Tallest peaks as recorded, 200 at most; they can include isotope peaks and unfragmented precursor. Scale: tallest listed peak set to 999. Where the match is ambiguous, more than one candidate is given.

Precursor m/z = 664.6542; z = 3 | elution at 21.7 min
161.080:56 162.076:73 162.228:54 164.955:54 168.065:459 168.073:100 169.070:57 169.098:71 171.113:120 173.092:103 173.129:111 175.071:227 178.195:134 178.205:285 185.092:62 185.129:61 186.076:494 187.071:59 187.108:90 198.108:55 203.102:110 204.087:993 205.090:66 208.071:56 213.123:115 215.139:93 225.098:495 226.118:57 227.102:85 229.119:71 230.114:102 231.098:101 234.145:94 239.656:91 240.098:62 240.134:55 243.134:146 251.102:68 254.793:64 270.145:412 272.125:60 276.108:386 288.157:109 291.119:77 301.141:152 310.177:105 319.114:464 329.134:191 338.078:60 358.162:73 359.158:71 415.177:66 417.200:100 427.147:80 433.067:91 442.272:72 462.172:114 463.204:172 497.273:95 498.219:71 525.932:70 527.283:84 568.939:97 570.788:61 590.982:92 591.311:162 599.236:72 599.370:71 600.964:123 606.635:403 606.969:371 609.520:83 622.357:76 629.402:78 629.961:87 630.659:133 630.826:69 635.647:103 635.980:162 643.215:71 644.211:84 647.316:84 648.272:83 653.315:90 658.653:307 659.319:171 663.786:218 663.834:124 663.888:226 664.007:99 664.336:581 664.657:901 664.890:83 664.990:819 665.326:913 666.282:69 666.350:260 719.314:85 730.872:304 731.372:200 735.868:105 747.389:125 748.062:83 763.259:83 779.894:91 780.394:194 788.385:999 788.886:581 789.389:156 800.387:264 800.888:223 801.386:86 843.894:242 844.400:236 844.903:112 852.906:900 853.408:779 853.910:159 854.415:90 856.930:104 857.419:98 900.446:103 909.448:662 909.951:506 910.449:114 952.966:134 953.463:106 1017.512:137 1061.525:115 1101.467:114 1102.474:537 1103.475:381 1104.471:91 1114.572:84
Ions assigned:
y2+ +KS	234.15
y10+	1061.53
y12++ +AK	630.83
y13++ +A	666.35
y14++ +E	730.87
y15++ +D	788.39
y16++ +E	852.91
y16+++	568.94
y17++ +L	909.45
y17+++	606.64
y18++ +S	952.97
y18+++	635.65
b2+ +SS	175.07
b3+ +L	288.16
b4+ +E	417.20
y3-H2O++	173.09
y16-H2O++	843.89
y17-H2O++	900.45
b3-H2O+	270.15
parent-H2O+++	658.65
parent+++	664.66
int EAA	272.13
int LED	358.16
y17+++ 13C	606.97
y18+++ 13C	635.98
parent+++ 13C	664.99
parent+++ 13C2	665.33
y14++ 13C	731.37
y15++ 13C	788.89
y15++ 13C2	789.39
y16-H2O++ 13C	844.40
y16-H2O++ 13C2	844.90
y16++ 13C	853.41
y16++ 13C2	853.91
y16++ 13C3	854.42
y17++ 13C	909.95
y17++ 13C2	910.45
y18++ 13C	953.46
Top hit: SSLEDEAAKAQDKANAEKS
Match confidence: secure, 99%
Modifications: none
Theoretical neutral mass: 1990.9443 Da
Mass error: -1.8 ppm
Share of listed intensity explained: 47%
Backbone bonds with an ion: 9 of 18
Precursor neutral mass: 1990.941 Da
Residues the ladder does not order: A8-K9, A10-E17, K18-S19

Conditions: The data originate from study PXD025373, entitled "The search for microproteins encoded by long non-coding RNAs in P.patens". The origin of the sample is Physcomitrium patens. Experimental condition: material: gametophore; extract: endogenous peptides. Take into account that no protease digestion was applied to these peptides. Instrument = Q Exactive HF; fragmentation = HCD.